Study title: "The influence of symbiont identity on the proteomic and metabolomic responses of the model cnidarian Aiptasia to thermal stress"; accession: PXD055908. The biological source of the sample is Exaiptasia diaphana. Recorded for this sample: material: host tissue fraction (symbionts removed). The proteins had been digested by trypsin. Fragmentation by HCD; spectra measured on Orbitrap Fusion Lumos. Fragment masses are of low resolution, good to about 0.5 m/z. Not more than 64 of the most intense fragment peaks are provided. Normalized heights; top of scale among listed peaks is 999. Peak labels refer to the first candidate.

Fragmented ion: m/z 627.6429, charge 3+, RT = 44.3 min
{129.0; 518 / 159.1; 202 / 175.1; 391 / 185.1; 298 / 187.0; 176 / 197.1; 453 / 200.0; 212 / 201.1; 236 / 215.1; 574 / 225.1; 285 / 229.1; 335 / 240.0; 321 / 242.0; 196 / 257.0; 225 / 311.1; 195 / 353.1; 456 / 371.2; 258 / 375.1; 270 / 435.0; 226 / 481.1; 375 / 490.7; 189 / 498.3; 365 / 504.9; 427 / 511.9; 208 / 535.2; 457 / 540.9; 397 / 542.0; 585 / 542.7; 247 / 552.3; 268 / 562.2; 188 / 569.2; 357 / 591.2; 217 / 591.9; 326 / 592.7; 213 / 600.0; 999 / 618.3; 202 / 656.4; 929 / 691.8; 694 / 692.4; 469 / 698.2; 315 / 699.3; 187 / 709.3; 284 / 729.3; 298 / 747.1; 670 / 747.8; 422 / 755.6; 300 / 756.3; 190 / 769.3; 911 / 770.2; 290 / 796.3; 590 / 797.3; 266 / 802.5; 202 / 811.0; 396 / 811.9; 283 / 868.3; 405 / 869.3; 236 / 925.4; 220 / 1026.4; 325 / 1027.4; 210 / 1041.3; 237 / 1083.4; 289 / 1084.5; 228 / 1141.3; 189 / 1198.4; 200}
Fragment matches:
175.1 y1
375.1 y3
569.2 y4
698.2 y5
769.3 y6
868.3 y7
1083.4 y9
542.0 y9 2+
1198.4 y10
600.0 y10 2+
656.4 y11 2+
691.8 y12 2+
756.3 y13 2+
371.2 b3
225.1 b2-H2O
353.1 b3-H2O
215.1 a2
552.3 b5-H2O or y4-NH3
699.3 y5 13C
770.2 y6 13C
869.3 y7 13C
1084.5 y9 13C
ID: ELQQALDSQVAEH(+57.02)AER
Certainty: 65%
Competing matches: ELQQALDSQVAE(+57.02)HAER, probability 10%
Localization is not certain.